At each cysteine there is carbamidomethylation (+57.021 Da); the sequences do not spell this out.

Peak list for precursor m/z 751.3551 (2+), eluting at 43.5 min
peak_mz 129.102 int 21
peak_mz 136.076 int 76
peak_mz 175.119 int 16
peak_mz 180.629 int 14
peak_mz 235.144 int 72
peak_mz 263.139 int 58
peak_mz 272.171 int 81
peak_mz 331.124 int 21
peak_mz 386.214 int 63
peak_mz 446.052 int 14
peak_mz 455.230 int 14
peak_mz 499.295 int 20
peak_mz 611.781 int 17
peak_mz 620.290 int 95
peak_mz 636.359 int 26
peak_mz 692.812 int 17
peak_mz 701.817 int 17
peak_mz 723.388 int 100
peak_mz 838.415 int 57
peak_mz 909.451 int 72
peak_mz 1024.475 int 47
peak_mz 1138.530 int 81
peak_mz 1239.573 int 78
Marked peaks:
175.119  y1
272.171  y2
386.214  y3
499.295  y4
636.359  y5
723.388  y6
838.415  y7
909.451  y8
455.230  y8++
1024.475  y9
1138.530  y10
1239.573  y11
620.290  y11++
701.817  y12++
263.139  b2
611.781  y11-NH3++
692.812  y12-H2O++
235.144  a2
331.124  internal-TND
136.076  imm. Y
Top candidate: VYTNDADSHINPR (99%)
Mods: none
Chemical formula: C63H96N20O23
Precursor mass error: -0.0 ppm
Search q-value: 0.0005
Precursor neutral mass: 1500.696 Da
Stretches of unproven order: none

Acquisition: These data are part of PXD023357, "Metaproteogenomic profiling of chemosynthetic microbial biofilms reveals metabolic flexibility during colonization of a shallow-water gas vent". Experimental condition: organism: microbial mat metagenome (Epsilon- and Gammaproteobacteria); material: filamentous microbial biofilm; setting: shallow-water marine gas vent, about 3 m depth; extract: total protein, Laemmli buffer and urea, in-gel trypsin digest; method: label-free nanoLC-MS/MS, C18, Q Exactive HF, data-dependent acquisition. Proteolysis was carried out with trypsin.